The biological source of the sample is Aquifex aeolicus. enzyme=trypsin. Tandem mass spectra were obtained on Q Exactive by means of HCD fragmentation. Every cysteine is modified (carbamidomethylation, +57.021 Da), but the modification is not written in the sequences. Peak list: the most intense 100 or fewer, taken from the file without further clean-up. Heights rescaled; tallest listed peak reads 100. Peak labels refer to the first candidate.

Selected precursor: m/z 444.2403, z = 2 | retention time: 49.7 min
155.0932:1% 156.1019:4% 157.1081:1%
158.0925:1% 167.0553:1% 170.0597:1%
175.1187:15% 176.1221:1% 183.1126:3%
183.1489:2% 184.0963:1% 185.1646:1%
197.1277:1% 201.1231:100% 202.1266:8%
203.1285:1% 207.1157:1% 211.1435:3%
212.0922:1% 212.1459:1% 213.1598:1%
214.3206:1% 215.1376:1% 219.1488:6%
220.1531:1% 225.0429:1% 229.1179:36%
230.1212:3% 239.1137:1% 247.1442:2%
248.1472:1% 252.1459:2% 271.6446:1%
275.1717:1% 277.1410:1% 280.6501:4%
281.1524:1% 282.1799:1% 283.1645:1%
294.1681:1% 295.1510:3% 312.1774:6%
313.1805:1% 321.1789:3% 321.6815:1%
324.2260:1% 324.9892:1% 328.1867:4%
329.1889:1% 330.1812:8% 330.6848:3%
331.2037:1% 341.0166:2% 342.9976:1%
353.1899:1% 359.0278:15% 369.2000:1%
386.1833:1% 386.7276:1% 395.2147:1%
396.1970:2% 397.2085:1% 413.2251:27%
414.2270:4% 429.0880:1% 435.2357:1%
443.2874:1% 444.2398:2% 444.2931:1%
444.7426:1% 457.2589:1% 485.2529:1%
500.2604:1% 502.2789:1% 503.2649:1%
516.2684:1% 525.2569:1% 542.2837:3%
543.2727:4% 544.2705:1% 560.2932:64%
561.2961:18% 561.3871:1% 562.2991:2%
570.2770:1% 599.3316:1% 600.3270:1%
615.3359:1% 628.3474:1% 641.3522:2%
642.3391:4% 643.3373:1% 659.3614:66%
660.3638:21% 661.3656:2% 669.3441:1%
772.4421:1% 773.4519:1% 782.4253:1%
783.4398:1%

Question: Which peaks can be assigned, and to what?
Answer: 175.1187 is y_1; 312.1774 is y_2; 413.2251 is y_3; 560.2932 is y_4; 280.6501 is y_4^2; 659.3614 is y_5; 330.1812 is y_5^2; 772.4421 is y_6; 386.7276 is y_6^2; 229.1179 is b_2; 328.1867 is b_3; 157.1081 is y_1-H2O; 158.0925 is y_1-NH3; 294.1681 is y_2-H2O; 295.1510 is y_2-NH3; 395.2147 is y_3-H2O; 396.1970 is y_3-NH3; 542.2837 is y_4-H2O; 271.6446 is y_4-H2O^2; 641.3522 is y_5-H2O; 642.3391 is y_5-NH3; 321.1789 is y_5-H2O^2; 201.1231 is a_2; 435.2357 is prec-H2O^2; 444.2398 is prec^2; 185.1646 is internal IV-CO; 213.1598 is internal IV; 219.1488 is internal VF-CO; 239.1137 is internal TH; 247.1442 is internal VF; 386.1833 is internal FTH; 485.2529 is internal VFTH; 176.1221 is y_1 M+1; 202.1266 is a_2 M+1; 203.1285 is a_2 M+2; 220.1531 is internal VF-CO M+1; 230.1212 is b_2 M+1; 248.1472 is internal VF M+1; 281.1524 is y_4^2 M+1; 313.1805 is y_2 M+1; 321.6815 is y_5-H2O^2 M+1; 329.1889 is b_3 M+1; 330.6848 is y_5^2 M+1; 414.2270 is y_3 M+1; 444.7426 is prec^2 M+1; 561.2961 is y_4 M+1; 562.2991 is y_4 M+2; 643.3373 is y_5-NH3 M+1; 660.3638 is y_5 M+1; 661.3656 is y_5 M+2

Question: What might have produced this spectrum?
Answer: DIVFTHR
Estimated probability: 0.99

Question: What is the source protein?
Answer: Porin (aq_1862, O67714), residues 61 to 67.

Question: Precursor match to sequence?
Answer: By calculation the m/z is 444.2403, which means an error of -0.1 ppm.

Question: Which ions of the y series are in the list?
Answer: y1, y2, y3, y4, y5 and y6.